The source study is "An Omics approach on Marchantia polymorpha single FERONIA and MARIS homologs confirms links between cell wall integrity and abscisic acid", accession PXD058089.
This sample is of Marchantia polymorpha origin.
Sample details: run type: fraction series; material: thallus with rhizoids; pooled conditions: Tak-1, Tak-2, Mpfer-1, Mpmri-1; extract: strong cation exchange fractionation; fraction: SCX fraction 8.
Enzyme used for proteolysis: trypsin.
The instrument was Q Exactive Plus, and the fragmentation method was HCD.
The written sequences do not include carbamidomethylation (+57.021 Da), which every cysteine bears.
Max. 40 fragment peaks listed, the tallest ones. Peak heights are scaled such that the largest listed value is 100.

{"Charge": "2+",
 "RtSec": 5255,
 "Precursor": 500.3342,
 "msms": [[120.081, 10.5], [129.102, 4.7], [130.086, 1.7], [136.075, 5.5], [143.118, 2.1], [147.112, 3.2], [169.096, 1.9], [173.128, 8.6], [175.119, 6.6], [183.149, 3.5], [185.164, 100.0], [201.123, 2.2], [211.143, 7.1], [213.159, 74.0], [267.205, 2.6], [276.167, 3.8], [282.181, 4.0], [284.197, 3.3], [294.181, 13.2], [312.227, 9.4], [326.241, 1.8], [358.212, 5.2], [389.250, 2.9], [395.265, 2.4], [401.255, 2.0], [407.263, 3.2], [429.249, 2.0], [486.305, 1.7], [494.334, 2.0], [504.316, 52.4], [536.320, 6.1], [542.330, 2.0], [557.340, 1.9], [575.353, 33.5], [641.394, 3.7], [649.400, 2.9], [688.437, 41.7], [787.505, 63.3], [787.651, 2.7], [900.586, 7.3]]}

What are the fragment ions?
147.112 is y1 +K; 294.181 is y2 +F; 407.263 is y3 +L; 504.316 is y4 +P; 575.353 is y5 +A; 688.437 is y6 +L; 787.505 is y7 +V; 900.586 is y8 +L; 213.159 is b2 +VL; 312.227 is b3 +V; 129.102 is y1-H2O; 130.086 is y1-NH3; 276.167 is y2-H2O; 389.250 is y3-H2O; 486.305 is y4-H2O; 185.164 is a2; 169.096 is int. AP; 183.149 is int. PL-CO; 211.143 is int. PL; 282.181 is int. LAP; 284.197 is int. VLA; 326.241 is int. LVL; 358.212 is int. PLF; 395.265 is int. LAPL; 429.249 is int. APLF; 120.081 is imm(F)

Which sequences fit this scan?
VLVLAPLFK [near certain]

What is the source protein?
4-hydroxy-4-methyl-2-oxoglutarate aldolase (AXG93_3891s1120, A0A176WLT9), residues 1332 to 1340; it is shared, with other genes numbering 1.

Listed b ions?
b2 and b3.

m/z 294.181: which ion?
m/z 294.181 is assigned as y2, that is, the last 2 residues (FK), charge 1+.